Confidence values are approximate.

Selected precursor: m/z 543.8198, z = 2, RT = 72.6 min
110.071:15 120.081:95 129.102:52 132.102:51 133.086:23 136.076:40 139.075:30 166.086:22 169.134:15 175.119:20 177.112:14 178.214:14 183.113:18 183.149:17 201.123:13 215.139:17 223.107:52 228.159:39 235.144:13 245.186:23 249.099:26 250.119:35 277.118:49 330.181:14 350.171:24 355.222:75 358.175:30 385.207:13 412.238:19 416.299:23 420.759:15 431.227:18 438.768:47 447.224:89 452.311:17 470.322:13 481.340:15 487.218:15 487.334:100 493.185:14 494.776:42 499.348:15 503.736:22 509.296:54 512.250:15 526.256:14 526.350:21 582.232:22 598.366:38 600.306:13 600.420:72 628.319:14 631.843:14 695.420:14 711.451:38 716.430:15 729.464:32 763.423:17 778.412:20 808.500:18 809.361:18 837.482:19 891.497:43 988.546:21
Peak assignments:
ion	m/z
y1 +R	175.119
y3 +LK	416.299
y4 +A	487.334
y5 +I	600.420
y6 +E	729.464
y7²⁺ +F	438.768
b3 +(pyro)-QVF	358.175
b4 +E	487.218
b5 +I	600.306
y6-H2O	711.451
a2	183.113
a3	330.181
immonium F	120.081
Top candidate: (pyro)-QVFEIALKR
Conf.: 99%
Mass error: +1.6 ppm; Share of listed intensity explained: 28%; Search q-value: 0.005; Organism: Homo sapiens; Observed mass: 1085.625 Da; Residues whose order the peaks leave open: Q1-V2, L7-K8

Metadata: Sample origin: Homo sapiens. The peptides were not produced by a protease digestion step. Peptides were fragmented with HCD and the spectra were recorded on Orbitrap Fusion Lumos.